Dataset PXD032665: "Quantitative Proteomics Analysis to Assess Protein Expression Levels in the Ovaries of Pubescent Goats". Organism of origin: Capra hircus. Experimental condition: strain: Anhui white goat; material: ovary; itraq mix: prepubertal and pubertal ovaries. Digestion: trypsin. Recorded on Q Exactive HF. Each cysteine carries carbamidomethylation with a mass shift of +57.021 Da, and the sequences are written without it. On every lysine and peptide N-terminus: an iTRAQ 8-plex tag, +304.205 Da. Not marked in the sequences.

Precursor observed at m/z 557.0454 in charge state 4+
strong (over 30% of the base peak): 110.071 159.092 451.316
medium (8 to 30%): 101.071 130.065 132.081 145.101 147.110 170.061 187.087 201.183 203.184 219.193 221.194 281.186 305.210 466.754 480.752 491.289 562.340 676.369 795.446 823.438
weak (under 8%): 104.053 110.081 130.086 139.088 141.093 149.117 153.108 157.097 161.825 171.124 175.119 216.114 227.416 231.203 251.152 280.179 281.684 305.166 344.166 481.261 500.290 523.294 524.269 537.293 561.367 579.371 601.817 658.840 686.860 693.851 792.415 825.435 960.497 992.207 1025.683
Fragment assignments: [(101.07, "imm Q"), (110.07, "imm H"), (159.09, "imm W"), (251.15, "int. HL"), (305.21, "tag ion"), (451.32, "y1"), (480.75, "b5^2"), (491.29, "b1"), (537.29, "b6^2"), (561.37, "y2-H2O"), (579.37, "y2"), (601.82, "b7^2"), (658.84, "b8^2"), (676.37, "b3"), (795.45, "a4"), (823.44, "b4"), (960.50, "b5")]
Putative peptide: WANFHLENSGWQK (99%)
Monoisotopic mass: 2224.1639 Da
Precursor mass error: -5.1 ppm
Matched intensity: 53%
Protein's organism: Capra hircus
Precursor neutral mass: 2224.152 Da
Stretches of unproven order: A2-N3, S9-W11